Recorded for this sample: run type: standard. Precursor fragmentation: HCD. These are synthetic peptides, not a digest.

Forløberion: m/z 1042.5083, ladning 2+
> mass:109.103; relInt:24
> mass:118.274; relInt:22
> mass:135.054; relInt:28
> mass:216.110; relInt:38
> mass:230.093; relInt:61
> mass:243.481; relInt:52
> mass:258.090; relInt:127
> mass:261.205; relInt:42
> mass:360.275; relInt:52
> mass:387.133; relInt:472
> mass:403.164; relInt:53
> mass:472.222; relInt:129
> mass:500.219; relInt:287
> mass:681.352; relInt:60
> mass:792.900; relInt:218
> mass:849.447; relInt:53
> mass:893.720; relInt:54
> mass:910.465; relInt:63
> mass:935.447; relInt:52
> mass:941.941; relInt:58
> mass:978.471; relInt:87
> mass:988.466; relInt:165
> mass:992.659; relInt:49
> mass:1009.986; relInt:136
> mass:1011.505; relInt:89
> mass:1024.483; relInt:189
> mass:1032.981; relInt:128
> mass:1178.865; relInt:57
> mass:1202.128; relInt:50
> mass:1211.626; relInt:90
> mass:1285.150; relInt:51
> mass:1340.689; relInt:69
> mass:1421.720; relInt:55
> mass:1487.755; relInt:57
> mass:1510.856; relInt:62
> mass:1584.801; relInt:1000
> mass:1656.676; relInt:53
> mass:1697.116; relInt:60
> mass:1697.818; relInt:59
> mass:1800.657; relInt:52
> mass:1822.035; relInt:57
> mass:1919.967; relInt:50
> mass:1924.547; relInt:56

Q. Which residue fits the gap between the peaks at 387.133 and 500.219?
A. The gap comes to 113.086. The residue that fits is leucine or isoleucine (L/I), residue mass 113.084.

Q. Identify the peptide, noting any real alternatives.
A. PC[+57.0215]EIPFESLTTQKQSYR (99%)

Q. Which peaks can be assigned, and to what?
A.
y7+	910.47
y8+ +T	1011.51
y10+ +SL	1211.63
y11+ +E	1340.69
y12+ +F	1487.76
y13+ +P	1584.80
y13++	792.90
y14++ +I	849.45
b2+ +PC[+57.0215]	258.09
b3+ +E	387.13
b4+ +I	500.22
a2+	230.09
a4+	472.22
C[+57.0215]EI internal	403.16

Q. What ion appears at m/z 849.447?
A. The signal at m/z 849.447 is annotated y14++: the last 14 residues (IPFESLTTQKQSYR), charge 2+.